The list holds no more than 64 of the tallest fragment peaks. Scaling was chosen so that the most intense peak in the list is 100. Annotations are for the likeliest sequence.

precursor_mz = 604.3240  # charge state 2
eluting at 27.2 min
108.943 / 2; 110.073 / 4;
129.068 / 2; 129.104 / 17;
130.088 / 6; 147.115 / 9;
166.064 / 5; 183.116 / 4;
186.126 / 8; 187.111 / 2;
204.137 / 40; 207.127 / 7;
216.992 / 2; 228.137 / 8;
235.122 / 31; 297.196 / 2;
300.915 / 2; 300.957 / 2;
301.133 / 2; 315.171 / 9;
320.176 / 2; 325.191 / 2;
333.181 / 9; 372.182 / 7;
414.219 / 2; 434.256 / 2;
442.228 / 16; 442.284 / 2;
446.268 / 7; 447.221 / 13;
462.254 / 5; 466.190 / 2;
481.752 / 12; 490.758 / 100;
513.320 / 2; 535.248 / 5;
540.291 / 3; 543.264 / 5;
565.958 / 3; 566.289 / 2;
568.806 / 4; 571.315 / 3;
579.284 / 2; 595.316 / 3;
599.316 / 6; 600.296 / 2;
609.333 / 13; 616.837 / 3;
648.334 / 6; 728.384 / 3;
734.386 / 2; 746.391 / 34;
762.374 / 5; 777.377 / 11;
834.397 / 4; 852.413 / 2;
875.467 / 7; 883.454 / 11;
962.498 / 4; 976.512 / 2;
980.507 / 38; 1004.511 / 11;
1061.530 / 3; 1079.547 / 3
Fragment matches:
ion	m/z
immonium H	110.073
b2	129.068
y1-H2O	129.104
y1-NH3	130.088
y1	147.115
y2-H2O	186.126
y2-NH3	187.111
y2	204.137
int(PH-CO)	207.127
b3	228.137
int(PH)	235.122
a4	297.196
int(HY)	301.133
y3-H2O	315.171
b4	325.191
y3	333.181
int(PHH)	372.182
int(HYL)	414.219
a5	434.256
y7^2	442.228
y4	446.268
b5	462.254
y8-H2O^2	481.752
y8^2	490.758
int(PHHY)	535.248
y9^2	540.291
int(HYLE)	543.264
y10^2	568.806
a6	571.315
precursor-H2O^2	595.316
b6	599.316
y5	609.333
int(PHHYL)	648.334
y6-H2O	728.384
a7	734.386
y6	746.391
b7	762.374
int(PHHYLE)	777.377
b8	875.467
y7	883.454
y8-H2O	962.498
a9	976.512
y8	980.507
b9	1004.511
b10	1061.530
Top hit: AGVPHHYLEGK
Conf.: 99%
Next best: none in contention
Monoisotopic mass: 1206.6146 Da; Error: +15.6 ppm; Backbone bonds with an ion: 10 of 10; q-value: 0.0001; Source protein: Ornithine carbamoyltransferase (argF, A0AAW9K323); Protein's organism: Carnobacterium maltaromaticum

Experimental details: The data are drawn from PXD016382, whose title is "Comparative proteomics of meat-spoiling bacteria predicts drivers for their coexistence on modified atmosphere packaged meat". Recorded for this sample: material: bacterial cells; medium: meat simulation medium; time: exponential growth phase. Protease: trypsin. Spectra were recorded on Q Exactive HF-X using HCD fragmentation.